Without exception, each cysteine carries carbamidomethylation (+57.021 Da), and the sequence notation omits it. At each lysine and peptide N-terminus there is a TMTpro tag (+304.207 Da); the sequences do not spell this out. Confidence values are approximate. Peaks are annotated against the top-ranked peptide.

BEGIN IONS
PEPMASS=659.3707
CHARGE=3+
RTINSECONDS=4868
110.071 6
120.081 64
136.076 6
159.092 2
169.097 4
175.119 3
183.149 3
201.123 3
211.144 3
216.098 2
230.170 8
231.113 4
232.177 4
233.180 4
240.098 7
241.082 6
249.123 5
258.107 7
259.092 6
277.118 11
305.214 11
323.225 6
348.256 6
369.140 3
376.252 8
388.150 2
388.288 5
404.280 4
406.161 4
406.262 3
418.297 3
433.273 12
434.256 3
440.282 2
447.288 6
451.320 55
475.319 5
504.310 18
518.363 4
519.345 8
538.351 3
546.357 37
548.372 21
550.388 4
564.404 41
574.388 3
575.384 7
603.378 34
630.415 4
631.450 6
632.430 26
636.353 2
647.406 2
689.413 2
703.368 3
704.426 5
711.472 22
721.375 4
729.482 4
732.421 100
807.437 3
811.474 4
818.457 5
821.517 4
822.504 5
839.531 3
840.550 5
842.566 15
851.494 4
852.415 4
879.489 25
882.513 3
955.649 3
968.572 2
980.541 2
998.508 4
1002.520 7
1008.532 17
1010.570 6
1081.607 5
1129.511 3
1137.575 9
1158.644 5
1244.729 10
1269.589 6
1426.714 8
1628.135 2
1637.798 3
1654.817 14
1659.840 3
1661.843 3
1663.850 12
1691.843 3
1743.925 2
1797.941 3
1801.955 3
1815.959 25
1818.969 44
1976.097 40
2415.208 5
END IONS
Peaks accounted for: 451.320 y(1) | 564.404 y(2) | 711.472 y(3) | 839.531 y(4) | 968.572 y(5) | 376.252 b(1) | 447.288 b(2) | 504.310 b(3) | 603.378 b(4) | 732.421 b(5) | 879.489 b(6) | 1008.532 b(7) | 1137.575 b(8) | 821.517 y(4)-18 | 822.504 y(4)-17 | 348.256 a(1) | 575.384 a(4) | 704.426 a(5) | 851.494 a(6) | 980.541 a(7) | 1976.097 parent | 240.098 internal EQ-18 | 241.082 internal EE-18 | 249.123 internal EF-28 | 258.107 internal EQ | 259.092 internal EE | 277.118 internal EF | 388.150 internal EFE-18 | 406.161 internal EFE | 120.081 F immonium | 305.214 intact tag
First choice: AAGVEFEEQFLK 0.99
Modifications: only the fixed ones; Calculated mass: 1975.0912 Da; Precursor mass error: -0.5 ppm; Bond coverage: 11 of 11; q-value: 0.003; Taxon: Rattus norvegicus; Precursor neutral mass: 1975.090 Da; Termini: one end was not made by the enzyme

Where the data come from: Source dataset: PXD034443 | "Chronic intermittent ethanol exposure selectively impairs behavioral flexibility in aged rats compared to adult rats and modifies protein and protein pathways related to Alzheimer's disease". The sample originates from Rattus norvegicus. The sample: material: hippocampus; time: aged (70 weeks old at start); tmt mix: ethanol gavage and water gavage rats; fraction: 22. Cleaved with trypsin. Instrument | Q Exactive HF.